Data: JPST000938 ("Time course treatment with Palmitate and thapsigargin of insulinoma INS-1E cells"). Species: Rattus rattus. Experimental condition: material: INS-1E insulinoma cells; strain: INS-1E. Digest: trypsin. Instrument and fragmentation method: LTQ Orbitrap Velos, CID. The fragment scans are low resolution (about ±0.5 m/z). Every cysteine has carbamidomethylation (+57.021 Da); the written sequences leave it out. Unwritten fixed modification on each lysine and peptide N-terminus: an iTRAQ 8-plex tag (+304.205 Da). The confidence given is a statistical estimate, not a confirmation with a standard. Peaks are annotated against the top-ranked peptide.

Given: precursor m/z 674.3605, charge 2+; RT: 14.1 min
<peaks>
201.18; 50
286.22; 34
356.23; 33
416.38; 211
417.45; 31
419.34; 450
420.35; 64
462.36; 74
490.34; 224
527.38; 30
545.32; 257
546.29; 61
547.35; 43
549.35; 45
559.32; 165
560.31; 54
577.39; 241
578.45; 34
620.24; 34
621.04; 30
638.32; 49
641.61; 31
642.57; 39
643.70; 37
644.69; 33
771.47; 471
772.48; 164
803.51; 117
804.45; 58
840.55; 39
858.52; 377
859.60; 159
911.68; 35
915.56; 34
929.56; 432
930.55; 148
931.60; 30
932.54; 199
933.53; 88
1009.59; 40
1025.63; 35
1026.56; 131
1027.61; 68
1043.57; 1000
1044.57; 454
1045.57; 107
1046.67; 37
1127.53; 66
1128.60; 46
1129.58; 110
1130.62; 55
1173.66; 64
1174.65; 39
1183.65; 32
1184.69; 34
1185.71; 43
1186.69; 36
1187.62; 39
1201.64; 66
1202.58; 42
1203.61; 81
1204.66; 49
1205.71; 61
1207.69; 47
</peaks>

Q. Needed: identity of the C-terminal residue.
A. Arginine, written R.

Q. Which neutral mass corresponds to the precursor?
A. First m/z − 1.00728, then × 2: 1346.706 Da.

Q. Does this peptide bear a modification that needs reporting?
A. No modification to report.

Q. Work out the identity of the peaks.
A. y3 at 416.38, y4 at 545.32, y6 at 771.47, y7 at 858.52, y8 at 929.56, b1 at 419.34, b2 at 490.34, b3 at 577.39, b5 at 803.51, b6 at 932.54, b8 at 1173.66, y2-NH3 at 286.22, y4-H2O at 527.38, y7-H2O at 840.55, b3-H2O at 559.32, b6-NH3 at 915.56, a2 at 462.36, a3 at 549.35, y3+i at 417.45, b1+i at 420.35, y4+i at 546.29, b3+i at 578.45, y6+i at 772.48, b5+i at 804.45, y7+i at 859.60, y8+i at 930.55, b6+i at 933.53, b8+i at 1174.65

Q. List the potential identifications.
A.
1. NASPEEIQR	99%

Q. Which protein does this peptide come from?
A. Nuclear RNA export factor 1 (Nxf1, O88984, Rattus norvegicus), residues 537 to 545; the same sequence is also encoded elsewhere (other genes: 1).